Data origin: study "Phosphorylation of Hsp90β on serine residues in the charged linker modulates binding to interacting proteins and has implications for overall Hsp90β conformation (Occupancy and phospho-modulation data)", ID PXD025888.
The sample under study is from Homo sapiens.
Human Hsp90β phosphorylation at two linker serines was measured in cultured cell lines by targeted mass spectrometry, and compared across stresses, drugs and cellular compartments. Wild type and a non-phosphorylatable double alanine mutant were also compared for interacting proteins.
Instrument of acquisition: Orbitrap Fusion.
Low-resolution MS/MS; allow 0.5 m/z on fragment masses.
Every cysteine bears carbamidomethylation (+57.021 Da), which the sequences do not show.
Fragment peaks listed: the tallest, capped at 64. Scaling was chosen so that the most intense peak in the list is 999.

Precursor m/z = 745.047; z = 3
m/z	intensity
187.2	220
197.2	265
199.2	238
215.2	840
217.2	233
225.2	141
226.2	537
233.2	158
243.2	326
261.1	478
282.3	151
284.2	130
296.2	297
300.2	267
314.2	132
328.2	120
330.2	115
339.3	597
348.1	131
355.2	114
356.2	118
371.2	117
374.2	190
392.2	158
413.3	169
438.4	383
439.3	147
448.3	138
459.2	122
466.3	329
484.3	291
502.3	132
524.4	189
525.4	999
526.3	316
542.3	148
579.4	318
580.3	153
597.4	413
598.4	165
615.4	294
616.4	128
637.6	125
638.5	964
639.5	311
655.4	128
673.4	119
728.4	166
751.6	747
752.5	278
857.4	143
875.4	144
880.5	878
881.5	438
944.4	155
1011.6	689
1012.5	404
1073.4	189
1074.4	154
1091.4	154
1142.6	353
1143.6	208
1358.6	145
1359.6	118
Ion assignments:
- 226.2: y_2 +AK[Label:13C(6)15N(2)]
- 339.3: y_3 +L
- 438.4: y_4 +V
- 525.4: y_5 +S
- 638.5: y_6 +L
- 751.6: y_7 +I
- 880.5: y_8 +E
- 1011.6: y_9 +M
- 1142.6: y_10 +M
- 1358.6: y_12 +SE
- 243.2: b_2 +EI
- 314.2: b_3 +A
- 502.3: b_5 +ST
- 615.4: b_6 +L
- 875.4: b_8 +ME
- 225.2: b_2-H2O
- 296.2: b_3-H2O
- 484.3: b_5-H2O
- 597.4: b_6-H2O
- 728.4: b_7-H2O
- 944.4: b_9-H2O
- 215.2: a_2
- 857.4: b_8-H2O or y_15-H2O 2+
- 439.3: y_4 13C
- 526.3: y_5 13C
- 598.4: b_6-H2O 13C
- 616.4: b_6 13C
- 639.5: y_6 13C
- 752.5: y_7 13C
- 881.5: y_8 13C
- 1012.5: y_9 13C
- 1143.6: y_10 13C
- 1359.6: y_12 13C
Plausible peptides:
1. EIASTLMESEMMEILSVLAK[Label:13C(6)15N(2)] | 99%
PTMs: a heavy SILAC label on K20
Monoisotopic mass: 2232.1183 Da
Explained intensity: 69%